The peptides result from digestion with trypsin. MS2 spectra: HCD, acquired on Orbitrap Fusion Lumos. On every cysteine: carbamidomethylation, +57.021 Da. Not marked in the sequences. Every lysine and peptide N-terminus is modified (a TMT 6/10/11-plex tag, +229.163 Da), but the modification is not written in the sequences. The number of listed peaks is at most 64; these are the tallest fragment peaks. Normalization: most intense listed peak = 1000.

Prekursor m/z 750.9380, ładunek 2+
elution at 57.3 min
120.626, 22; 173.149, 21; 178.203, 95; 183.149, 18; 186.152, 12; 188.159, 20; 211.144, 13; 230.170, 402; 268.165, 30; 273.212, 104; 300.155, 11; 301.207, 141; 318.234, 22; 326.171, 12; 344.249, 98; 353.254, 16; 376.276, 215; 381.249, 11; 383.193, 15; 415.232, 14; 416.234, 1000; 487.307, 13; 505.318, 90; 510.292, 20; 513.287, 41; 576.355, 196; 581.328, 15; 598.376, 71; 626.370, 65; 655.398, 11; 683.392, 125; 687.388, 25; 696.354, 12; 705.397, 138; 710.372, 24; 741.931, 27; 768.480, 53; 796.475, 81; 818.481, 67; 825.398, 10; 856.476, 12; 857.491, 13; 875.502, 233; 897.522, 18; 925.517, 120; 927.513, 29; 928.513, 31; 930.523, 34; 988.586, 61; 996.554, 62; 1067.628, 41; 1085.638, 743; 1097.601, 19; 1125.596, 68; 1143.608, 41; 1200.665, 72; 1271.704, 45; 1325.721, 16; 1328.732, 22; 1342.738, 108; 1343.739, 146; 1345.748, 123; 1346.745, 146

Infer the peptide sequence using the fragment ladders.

The precursor is at m/z 750.9380, its charge is 2+, and its neutral mass is 1499.861 Da.

y series, C-terminal residue first, counted from water plus a proton (19.018):
y1 376.276: +357.258 = K(+229.16)
y2 505.318: +129.042 = E
y3 576.355: +71.037 = A
y4 705.397: +129.042 = E
y5 818.481: +113.084 = L/I
y6 875.502: +57.021 = G
y7 988.586: +113.084 = L/I
y8 1085.638: +97.052 = P
y9 1200.665: +115.027 = D
Whole peptide (MH+) minus the last y ion: 300.20 = A with the terminal +229.16

b ladder as read from the N-terminus, with a proton (1.007) as the base:
b1 301.207: +300.200 = A with the terminal +229.16
b2 416.234: +115.027 = D
b3 513.287: +97.053 = P
b4 626.370: +113.083 = L/I
b5 683.392: +57.022 = G
b6 796.475: +113.083 = L/I
b7 925.517: +129.042 = E
b8 996.554: +71.037 = A
b9 1125.596: +129.042 = E
Last b -> MH+ - H2O (whole peptide): 357.26 = K(+229.16)

The peptide ADPLGLEAEK is the match, with a theoretical mass of 1499.860 Da. The ladders do not distinguish L from I.

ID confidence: 0.99
Identified fragments:
m/z 183.15: PL-CO internal
m/z 211.14: PL internal
m/z 230.17: whole tag
m/z 268.17: PLG internal
m/z 273.21: a1
m/z 300.16: GLE internal
m/z 301.21: b1
m/z 326.17: DPL internal
m/z 376.28: y1
m/z 381.25: PLGL internal
m/z 383.19: DPLG internal
m/z 416.23: b2
m/z 487.31: y2-H2O
m/z 505.32: y2
m/z 510.29: PLGLE internal
m/z 513.29: b3
m/z 576.36: y3
m/z 581.33: PLGLEA internal
m/z 598.38: a4
m/z 626.37: b4
m/z 655.40: a5
m/z 683.39: b5
m/z 687.39: y4-H2O
m/z 705.40: y4
m/z 741.93: p-H2O++
m/z 768.48: a6
m/z 796.48: b6
m/z 818.48: y5
m/z 857.49: y6-H2O
m/z 875.50: y6
m/z 897.52: a7
m/z 925.52: b7
m/z 988.59: y7
m/z 996.55: b8
m/z 1067.63: y8-H2O
m/z 1085.64: y8
m/z 1097.60: a9
m/z 1125.60: b9
m/z 1200.67: y9